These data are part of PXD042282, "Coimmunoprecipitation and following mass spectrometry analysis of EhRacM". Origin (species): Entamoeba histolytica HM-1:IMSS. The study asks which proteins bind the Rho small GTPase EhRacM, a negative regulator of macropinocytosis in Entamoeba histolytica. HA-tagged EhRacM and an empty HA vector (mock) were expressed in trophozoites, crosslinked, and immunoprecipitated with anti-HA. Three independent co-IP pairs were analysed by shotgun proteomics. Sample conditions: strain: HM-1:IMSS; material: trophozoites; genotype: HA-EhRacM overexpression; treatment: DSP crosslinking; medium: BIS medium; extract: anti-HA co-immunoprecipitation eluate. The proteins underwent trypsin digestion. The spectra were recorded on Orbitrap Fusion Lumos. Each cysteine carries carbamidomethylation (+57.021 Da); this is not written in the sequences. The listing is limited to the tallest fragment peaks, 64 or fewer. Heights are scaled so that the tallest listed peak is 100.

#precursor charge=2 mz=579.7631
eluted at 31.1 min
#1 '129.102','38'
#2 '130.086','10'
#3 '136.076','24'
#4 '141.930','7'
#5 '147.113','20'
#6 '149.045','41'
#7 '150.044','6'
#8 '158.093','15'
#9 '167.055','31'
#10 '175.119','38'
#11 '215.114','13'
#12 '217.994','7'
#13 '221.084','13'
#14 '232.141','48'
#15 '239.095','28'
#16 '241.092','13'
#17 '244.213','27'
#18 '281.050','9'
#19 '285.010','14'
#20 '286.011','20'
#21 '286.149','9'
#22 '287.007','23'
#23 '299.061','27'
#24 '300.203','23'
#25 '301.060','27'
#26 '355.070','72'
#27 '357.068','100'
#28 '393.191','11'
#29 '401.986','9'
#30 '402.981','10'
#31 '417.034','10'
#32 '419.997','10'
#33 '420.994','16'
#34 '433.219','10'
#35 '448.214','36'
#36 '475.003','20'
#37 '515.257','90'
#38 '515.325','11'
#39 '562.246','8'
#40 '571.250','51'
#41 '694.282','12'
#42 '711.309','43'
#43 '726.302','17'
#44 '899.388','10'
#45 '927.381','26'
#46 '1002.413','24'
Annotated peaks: {"immonium Y": 136.076, "y1-NH3": 158.093, "y1": 175.119, "y2-NH3": 215.114, "y2": 232.141, "b3": 433.219, "y4": 448.214, "precursor-NH3++": 571.250, "b5-NH3": 694.282, "b5": 711.309, "y6": 726.302, "a7": 899.388, "b7": 927.381, "y8": 1002.413}
First choice: RFEYDSEGR
Assignment confidence: 99%
Modified residues: none
Calculated monoisotopic mass: 1157.5102 Da
Share of listed intensity explained: 32%
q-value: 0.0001
From protein: Uncharacterized protein (EHI_154280, C4M592)
Protein's organism: Entamoeba histolytica
Observed mass: 1157.512 Da